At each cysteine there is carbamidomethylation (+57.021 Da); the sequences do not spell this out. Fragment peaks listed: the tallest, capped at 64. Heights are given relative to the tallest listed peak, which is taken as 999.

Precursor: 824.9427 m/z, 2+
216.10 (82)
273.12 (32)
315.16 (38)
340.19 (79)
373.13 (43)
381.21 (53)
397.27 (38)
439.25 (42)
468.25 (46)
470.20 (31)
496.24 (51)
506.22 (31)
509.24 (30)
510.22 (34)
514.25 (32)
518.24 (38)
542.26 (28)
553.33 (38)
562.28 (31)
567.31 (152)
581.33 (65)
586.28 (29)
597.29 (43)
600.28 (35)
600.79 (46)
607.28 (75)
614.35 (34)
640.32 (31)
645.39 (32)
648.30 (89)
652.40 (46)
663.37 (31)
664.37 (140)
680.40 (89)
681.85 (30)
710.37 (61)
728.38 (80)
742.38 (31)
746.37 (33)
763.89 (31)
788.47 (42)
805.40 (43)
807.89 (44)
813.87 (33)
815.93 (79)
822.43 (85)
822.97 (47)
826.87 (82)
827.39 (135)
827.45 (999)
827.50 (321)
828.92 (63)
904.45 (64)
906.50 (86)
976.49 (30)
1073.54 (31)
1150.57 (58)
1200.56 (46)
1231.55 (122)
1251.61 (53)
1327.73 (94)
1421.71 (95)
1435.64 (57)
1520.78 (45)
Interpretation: KVGLTDEPVITDSFK, probability 99%
Modified residues: none
Matched intensity: 16%
Bonds covered: 10 of 14
Observed mass: 1647.871 Da
Order not fixed by the main ion series: G3-L4, P8-V9, S13-K15
Explained peaks: 381.21 (y3) | 496.24 (y4) | 597.29 (y5) | 614.35 (b6) | 710.37 (y6) | 815.93 (prec-H2O^2+) | 822.43 (b8-H2O) | 906.50 (y8) | 1150.57 (y10) | 1251.61 (y11) | 1421.71 (y13) | 1520.78 (y14)

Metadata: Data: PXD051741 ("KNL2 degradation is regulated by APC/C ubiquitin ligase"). Sample organism: Arabidopsis thaliana. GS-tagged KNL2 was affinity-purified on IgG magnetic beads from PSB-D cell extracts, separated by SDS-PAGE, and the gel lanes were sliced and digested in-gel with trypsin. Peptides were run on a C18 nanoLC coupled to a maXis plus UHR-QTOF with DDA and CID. Conditions of this sample: extract: IgG bead affinity purification, in-gel tryptic digest. Protease: trypsin. Spectra were acquired on maXis.